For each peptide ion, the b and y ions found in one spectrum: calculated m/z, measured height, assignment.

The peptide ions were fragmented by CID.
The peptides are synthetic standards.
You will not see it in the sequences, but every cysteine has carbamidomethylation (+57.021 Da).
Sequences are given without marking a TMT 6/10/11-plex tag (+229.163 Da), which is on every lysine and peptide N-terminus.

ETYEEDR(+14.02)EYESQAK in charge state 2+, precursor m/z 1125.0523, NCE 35
359.213 [40] b(1)+
376.276 [110] y(1)+
447.313 [110] y(2)+
460.260 [60] b(2)+
575.371 [50] y(3)+
623.324 [90] b(3)+
627.338 [300] y(8)++
662.403 [390] y(4)+
684.852 [110] y(9)++
749.373 [110] y(10)++
752.366 [200] b(4)+
791.446 [100] y(5)+
794.354 [30] b(10)++
813.894 [20] y(11)++
837.870 [20] b(11)++
881.409 [230] b(5)+
895.426 [60] y(12)++
901.900 [90] b(12)++
937.418 [180] b(13)++
945.950 [799] y(13)++
954.509 [230] y(6)+
996.436 [999] b(6)+
1083.552 [170] y(7)+
1166.553 [40] b(7)+
1253.669 [929] y(8)+
1295.595 [110] b(8)+
1368.696 [190] y(9)+
1458.659 [80] b(9)+
1497.738 [110] y(10)+
1587.701 [350] b(10)+
1626.781 [30] y(11)+
1674.733 [40] b(11)+
1789.844 [20] y(12)+
1802.792 [80] b(12)+
1873.829 [110] b(13)+
1890.892 [60] y(13)+

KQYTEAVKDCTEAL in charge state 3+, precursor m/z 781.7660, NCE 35
294.218 [59] b(1)++
358.247 [118] b(2)++
439.779 [235] b(3)++
490.302 [235] b(4)++
554.824 [999] b(5)++
587.428 [118] b(1)+
590.342 [940] b(6)++
593.260 [59] y(5)+
639.877 [352] b(7)++
708.287 [823] y(6)+
818.505 [646] b(8)++
876.019 [881] b(9)++
878.550 [59] b(3)+
956.034 [176] b(10)++
979.598 [59] b(4)+
1006.558 [235] b(11)++
1065.545 [352] y(7)+
1071.079 [176] b(12)++
1106.598 [118] b(13)++
1108.640 [118] b(5)+
1164.613 [176] y(8)+
1179.677 [59] b(6)+
1235.650 [235] y(9)+
1278.746 [59] b(7)+
1364.693 [59] y(10)+
1465.741 [59] y(11)+

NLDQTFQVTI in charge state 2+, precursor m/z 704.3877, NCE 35
233.150 [266] y(2)+
332.218 [67] y(3)+
457.297 [200] b(2)+
460.277 [200] y(4)+
572.324 [200] b(3)+
607.345 [200] y(5)+
801.430 [200] b(5)+
948.499 [533] b(6)+
1076.557 [400] b(7)+
1175.626 [999] b(8)+

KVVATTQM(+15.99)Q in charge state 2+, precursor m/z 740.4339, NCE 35
294.112 [91] y(2)+
428.805 [30] b(4)++
479.328 [61] b(5)++
523.218 [30] y(4)+
529.852 [91] b(6)++
587.428 [121] b(1)+
593.882 [575] b(7)++
624.266 [61] y(5)+
667.399 [999] b(8)++
686.497 [182] b(2)+
695.303 [121] y(6)+
785.565 [151] b(3)+
856.602 [151] b(4)+
957.650 [151] b(5)+
1058.697 [91] b(6)+
1186.756 [151] b(7)+
1333.791 [61] b(8)+

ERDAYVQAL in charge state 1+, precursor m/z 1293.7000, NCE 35
515.314 [110] b(2)+
630.341 [390] b(3)+
701.378 [50] b(4)+
864.441 [100] b(5)+
935.495 [999] y(8)+
963.510 [150] b(6)+
1091.568 [250] b(7)+
1162.605 [330] b(8)+

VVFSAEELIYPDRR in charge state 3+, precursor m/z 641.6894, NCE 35
272.154 [230] y(4)++
329.239 [210] b(1)+
331.220 [749] y(2)+
353.685 [280] y(5)++
410.227 [170] y(6)++
428.307 [230] b(2)+
446.247 [30] y(3)+
466.769 [999] y(7)++
531.291 [849] y(8)++
543.300 [320] y(4)+
575.375 [480] b(3)+
595.812 [50] y(9)++
631.330 [430] y(10)++
662.407 [260] b(4)+
674.846 [30] y(11)++
706.363 [260] y(5)+
733.445 [460] b(5)+
797.915 [529] y(13)++
819.447 [130] y(6)+
862.487 [619] b(6)+
874.975 [70] b(13)++
932.531 [30] y(7)+
991.530 [959] b(7)+
1061.574 [40] y(8)+
1104.614 [380] b(8)+
1190.616 [10] y(9)+
1217.698 [300] b(9)+
1380.761 [90] b(10)+
1592.841 [170] b(12)+
1594.822 [739] y(13)+

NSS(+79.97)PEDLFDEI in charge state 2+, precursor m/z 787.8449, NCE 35
261.145 [79] y(2)+
344.213 [174] b(1)+
376.171 [397] y(3)+
431.245 [32] b(2)+
523.240 [286] y(4)+
598.244 [254] b(3)+
636.324 [286] y(5)+
695.296 [270] b(4)+
751.351 [539] y(6)+
824.339 [317] b(5)+
880.393 [111] y(7)+
939.366 [365] b(6)+
977.446 [206] y(8)+
1052.450 [999] b(7)+
1144.445 [32] y(9)+
1199.518 [825] b(8)+
1231.477 [16] y(10)+
1314.545 [270] b(9)+
1443.588 [48] b(10)+

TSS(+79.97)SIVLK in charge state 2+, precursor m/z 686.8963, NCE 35
331.218 [250] b(1)+
351.260 [20] y(4)++
376.276 [999] y(1)+
394.776 [40] y(5)++
418.250 [100] b(2)+
478.275 [310] y(6)++
489.360 [410] y(2)+
585.248 [270] b(3)+
588.428 [619] y(3)+
672.280 [529] b(4)+
701.512 [130] y(4)+
785.364 [330] b(5)+
788.544 [480] y(5)+
884.433 [270] b(6)+
955.543 [60] y(6)+
997.517 [420] b(7)+
1042.575 [170] y(7)+

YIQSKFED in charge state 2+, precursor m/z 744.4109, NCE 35
393.234 [300] b(1)+
506.318 [150] b(2)+
539.837 [280] b(5)++
548.298 [10] y(7)++
613.371 [210] b(6)++
634.376 [170] b(3)+
677.892 [999] b(7)++
721.408 [130] b(4)+
767.414 [80] y(4)+
854.446 [210] y(5)+
982.504 [180] y(6)+
1078.666 [20] b(5)+
1095.588 [310] y(7)+

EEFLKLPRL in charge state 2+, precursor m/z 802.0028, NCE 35
288.203 [60] y(2)+
359.213 [160] b(1)+
385.256 [300] y(3)+
428.303 [30] y(5)++
488.255 [390] b(2)+
498.340 [210] y(4)+
553.337 [190] b(5)++
558.379 [599] y(7)++
609.879 [390] b(6)++
622.900 [669] y(8)++
635.324 [240] b(3)+
658.405 [210] b(7)++
736.456 [999] b(8)++
748.408 [210] b(4)+
855.598 [140] y(5)+
968.682 [210] y(6)+
1105.666 [450] b(5)+
1115.750 [649] y(7)+
1218.750 [440] b(6)+
1244.793 [190] y(8)+
1315.803 [110] b(7)+

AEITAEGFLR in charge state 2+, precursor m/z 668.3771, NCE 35
288.203 [30] y(2)+
301.207 [260] b(1)+
346.690 [10] y(6)++
430.250 [569] b(2)+
435.271 [20] y(3)+
492.293 [999] y(4)+
518.277 [20] y(9)++
543.334 [240] b(3)+
621.336 [90] y(5)+
644.382 [380] b(4)+
692.373 [170] y(6)+
715.419 [220] b(5)+
793.420 [300] y(7)+
844.461 [859] b(6)+
901.483 [460] b(7)+
906.504 [480] y(8)+
1035.547 [310] y(9)+
1048.551 [480] b(8)+
1161.635 [380] b(9)+